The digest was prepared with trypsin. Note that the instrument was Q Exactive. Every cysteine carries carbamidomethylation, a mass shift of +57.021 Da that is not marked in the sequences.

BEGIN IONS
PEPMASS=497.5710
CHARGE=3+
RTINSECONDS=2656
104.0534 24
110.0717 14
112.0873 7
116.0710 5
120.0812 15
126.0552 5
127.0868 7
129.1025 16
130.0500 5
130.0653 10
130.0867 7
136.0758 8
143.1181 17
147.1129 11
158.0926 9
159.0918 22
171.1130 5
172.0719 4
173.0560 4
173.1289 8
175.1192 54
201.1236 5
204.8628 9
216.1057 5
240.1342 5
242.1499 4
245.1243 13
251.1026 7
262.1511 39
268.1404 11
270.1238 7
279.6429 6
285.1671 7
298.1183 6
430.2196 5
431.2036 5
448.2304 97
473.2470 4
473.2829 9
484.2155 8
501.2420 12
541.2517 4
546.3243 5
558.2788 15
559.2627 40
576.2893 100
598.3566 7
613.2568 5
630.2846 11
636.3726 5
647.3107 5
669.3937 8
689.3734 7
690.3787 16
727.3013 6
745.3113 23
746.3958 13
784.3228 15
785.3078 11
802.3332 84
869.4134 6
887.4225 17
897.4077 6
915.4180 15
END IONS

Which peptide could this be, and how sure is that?
* QRSEEDGLQWSR: 99%

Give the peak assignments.
175.12 [y1], 262.15 [y2], 448.23 [y3], 576.29 [y4], 689.37 [y5], 746.40 [y6], 285.17 [b2], 501.24 [b4], 630.28 [b5], 745.31 [b6], 802.33 [b7], 915.42 [b8], 158.09 [y1-NH3], 245.12 [y2-NH3], 430.22 [y3-H2O], 431.20 [y3-NH3], 216.11 [y3-NH3(2+)], 558.28 [y4-H2O], 559.26 [y4-NH3], 279.64 [y4-H2O(2+)], 268.14 [b2-NH3], 484.22 [b4-NH3], 613.26 [b5-NH3], 727.30 [b6-H2O], 784.32 [b7-H2O], 785.31 [b7-NH3], 897.41 [b8-H2O], 473.25 [a4], 887.42 [a8], 143.12 [int GL-CO], 171.11 [int GL], 173.06 [int DG], 242.15 [int LQ], 112.09 [immonium R-NH3], 159.09 [immonium W]

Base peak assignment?
At m/z 576.2893: y4, corresponding to the last 4 residues (QWSR), charge 1+.